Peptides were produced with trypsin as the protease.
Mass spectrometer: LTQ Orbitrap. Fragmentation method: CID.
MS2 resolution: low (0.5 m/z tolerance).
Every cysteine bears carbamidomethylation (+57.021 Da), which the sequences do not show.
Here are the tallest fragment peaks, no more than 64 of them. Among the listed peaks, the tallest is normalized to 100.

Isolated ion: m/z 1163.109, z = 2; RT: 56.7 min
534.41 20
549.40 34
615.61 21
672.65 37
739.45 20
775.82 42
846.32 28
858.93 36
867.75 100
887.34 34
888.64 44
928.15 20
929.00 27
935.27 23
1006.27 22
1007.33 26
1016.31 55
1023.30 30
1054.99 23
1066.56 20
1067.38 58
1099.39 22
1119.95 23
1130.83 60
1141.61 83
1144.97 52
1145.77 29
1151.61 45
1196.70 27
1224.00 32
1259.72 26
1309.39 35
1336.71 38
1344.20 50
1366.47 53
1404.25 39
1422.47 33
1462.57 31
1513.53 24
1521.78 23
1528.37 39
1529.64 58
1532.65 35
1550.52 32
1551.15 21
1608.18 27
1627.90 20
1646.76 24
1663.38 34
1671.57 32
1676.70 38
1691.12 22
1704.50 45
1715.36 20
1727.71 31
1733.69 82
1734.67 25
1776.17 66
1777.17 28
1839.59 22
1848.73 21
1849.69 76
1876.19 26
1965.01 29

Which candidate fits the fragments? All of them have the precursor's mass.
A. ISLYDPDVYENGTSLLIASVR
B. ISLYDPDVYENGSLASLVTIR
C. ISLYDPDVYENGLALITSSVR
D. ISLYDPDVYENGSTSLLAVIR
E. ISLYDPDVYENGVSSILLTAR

Chosen: C (ISLYDPDVYENGLALITSSVR).

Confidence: secure
Peak labels: y5 (549.40), y8 (846.32), y10 (1016.31), y12 (1259.72), y13 (1422.47), y14 (1521.78), y16 (1733.69), y16^2+ (867.75), y17 (1848.73), y18^2+ (1006.27), b9 (1066.56), b11 (1309.39), b12 (1366.47), b14 (1550.52), b18 (1965.01), b14-H2O (1532.65), b15-NH3 (1646.76), y16 isotope (1734.67)